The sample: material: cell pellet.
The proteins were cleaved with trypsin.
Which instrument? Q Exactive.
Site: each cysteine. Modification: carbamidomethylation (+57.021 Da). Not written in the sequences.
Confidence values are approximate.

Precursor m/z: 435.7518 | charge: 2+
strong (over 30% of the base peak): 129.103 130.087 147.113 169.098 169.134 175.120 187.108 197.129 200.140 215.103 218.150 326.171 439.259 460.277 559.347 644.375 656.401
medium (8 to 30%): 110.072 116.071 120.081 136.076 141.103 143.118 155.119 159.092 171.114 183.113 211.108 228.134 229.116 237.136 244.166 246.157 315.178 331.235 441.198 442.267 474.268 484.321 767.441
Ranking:
1. VDPVELAK, 0.99
Mods: none; Formula: C39H67N9O13; Calculated monoisotopic mass: 869.4858 Da; Share of listed intensity explained: 52%; Bonds covered: 6 of 7; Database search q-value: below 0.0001
Ions assigned: 656.401 (y6), 326.171 (PVE internal), 200.140 (y2-H2O), 129.103 (y1-H2O), 147.113 (y1), 187.108 (a2), 460.277 (y4), 559.347 (y5), 218.150 (y2), 130.087 (y1-NH3), 215.103 (b2), 439.259 (PVEL internal), 331.235 (y3), 442.267 (y4-H2O), 441.198 (DPVE internal)